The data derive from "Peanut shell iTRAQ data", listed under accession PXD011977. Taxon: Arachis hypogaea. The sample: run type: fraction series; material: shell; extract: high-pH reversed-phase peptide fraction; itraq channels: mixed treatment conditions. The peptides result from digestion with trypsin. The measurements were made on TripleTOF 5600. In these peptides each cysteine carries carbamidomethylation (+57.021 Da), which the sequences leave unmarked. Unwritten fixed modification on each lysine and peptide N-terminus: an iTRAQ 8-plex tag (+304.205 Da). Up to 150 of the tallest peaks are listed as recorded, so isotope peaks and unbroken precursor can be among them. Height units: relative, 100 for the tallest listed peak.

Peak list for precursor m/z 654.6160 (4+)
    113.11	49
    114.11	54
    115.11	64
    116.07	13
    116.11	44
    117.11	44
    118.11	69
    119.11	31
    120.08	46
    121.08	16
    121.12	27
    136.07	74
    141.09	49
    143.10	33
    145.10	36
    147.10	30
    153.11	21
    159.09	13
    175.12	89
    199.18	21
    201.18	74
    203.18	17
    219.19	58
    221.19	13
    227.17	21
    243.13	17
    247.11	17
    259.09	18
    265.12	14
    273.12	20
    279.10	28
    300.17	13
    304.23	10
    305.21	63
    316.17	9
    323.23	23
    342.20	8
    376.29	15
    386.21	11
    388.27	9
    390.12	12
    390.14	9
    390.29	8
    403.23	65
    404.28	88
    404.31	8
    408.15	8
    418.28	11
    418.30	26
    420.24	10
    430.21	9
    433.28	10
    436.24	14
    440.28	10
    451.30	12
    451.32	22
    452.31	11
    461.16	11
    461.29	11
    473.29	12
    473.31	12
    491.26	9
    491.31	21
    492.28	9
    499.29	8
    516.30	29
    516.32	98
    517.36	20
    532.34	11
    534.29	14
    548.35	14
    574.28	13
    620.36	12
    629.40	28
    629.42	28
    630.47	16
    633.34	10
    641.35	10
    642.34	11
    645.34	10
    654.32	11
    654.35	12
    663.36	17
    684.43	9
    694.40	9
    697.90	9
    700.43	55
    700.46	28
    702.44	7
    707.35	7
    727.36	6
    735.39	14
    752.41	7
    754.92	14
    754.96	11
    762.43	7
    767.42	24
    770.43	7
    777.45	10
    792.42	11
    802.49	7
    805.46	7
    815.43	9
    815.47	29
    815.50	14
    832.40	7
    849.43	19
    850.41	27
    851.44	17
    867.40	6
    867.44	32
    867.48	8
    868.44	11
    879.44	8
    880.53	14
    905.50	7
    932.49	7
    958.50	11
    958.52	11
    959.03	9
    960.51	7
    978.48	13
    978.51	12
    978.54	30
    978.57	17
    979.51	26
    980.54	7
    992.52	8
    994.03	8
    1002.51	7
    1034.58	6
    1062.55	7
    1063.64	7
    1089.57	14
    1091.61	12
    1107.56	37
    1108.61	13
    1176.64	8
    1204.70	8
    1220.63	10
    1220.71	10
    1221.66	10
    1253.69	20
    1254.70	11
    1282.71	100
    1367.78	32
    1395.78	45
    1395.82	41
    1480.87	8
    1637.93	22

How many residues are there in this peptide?
A total of 17 residues.

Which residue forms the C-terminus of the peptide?
Arginine (R).

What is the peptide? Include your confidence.
1. VSEDDKLIEYDALLLDR (firm, 99%)

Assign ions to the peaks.
* 1282.71 = b_6
* 516.32 = y_4
* 175.12 = y_1
* 404.28 = b_1
* 136.07 = Y immonium
* 118.11 = tag reporter
* 403.23 = y_3
* 115.11 = tag reporter
* 700.43 = y_6
* 114.11 = tag reporter
* 113.11 = tag reporter
* 1395.78 = b_7
* 116.11 = tag reporter
* 117.11 = tag reporter
* 1107.56 = y_9
* 119.11 = tag reporter
* 978.54 = y_8
* 815.47 = y_7
* 629.40 = y_5
* 121.12 = tag reporter
* 850.41 = b_5
* 1637.93 = b_9
* 491.31 = b_2
* 273.12 = y_2-NH3
* 663.36 = int. DDK
* 376.29 = a_1
* 735.39 = b_4
* 1089.57 = y_9-H2O
* 473.29 = b_2-H2O
* 620.36 = b_3
* 958.50 = b_11++
* 1220.63 = y_10
* 633.34 = b_6-NH3++
* 499.29 = y_4-NH3
* 994.03 = b_12++
* 832.40 = b_5-H2O
* 960.51 = y_8-H2O